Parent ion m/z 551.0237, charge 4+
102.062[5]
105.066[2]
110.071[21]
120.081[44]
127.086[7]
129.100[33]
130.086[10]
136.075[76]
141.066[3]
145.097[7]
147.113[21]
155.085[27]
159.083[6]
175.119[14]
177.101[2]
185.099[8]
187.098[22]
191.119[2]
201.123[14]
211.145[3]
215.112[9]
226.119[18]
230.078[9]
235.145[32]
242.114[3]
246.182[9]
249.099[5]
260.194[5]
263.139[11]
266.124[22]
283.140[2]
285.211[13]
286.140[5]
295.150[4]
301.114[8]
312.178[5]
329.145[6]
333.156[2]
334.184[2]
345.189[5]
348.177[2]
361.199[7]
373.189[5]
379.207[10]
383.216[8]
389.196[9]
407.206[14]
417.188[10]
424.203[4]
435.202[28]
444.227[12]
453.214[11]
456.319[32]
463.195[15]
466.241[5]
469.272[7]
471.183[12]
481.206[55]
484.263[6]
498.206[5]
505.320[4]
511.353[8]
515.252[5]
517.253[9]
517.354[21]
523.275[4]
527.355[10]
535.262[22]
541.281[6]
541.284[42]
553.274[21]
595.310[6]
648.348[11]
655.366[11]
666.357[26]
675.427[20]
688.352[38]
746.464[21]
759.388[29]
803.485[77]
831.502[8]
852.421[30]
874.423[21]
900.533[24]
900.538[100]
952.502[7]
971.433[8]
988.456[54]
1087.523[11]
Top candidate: HQLSSLADVYVNDAFGTAHR - 99%
Elemental formula: C96H145N29O31
Matched intensity: 40%
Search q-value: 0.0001
Order taken from the database: H1-Q2, A7-D8, V9-Y10
Peak identities: 110.071 is imm. H, 120.081 is imm. F, 136.075 is imm. Y, 175.119 is y1, 249.099 is b2-NH3, 266.124 is b2, 286.140 is int(ADV), 295.150 is y2-NH3, 301.114 is int(NDA), 312.178 is y2, 329.145 is int(VND), 361.199 is b3-H2O, 379.207 is b3, 383.216 is y3, 466.241 is b4, 484.263 is y4, 523.275 is y5-H2O, 535.262 is b5-H2O, 541.284 is y5, 553.274 is b5, 648.348 is b6-H2O, 666.357 is b6, 688.352 is y6, 759.388 is y7, 852.421 is b8, 874.423 is y8, 971.433 is y9-NH3, 988.456 is y9, 1087.523 is y10

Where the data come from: The digestion used trypsin.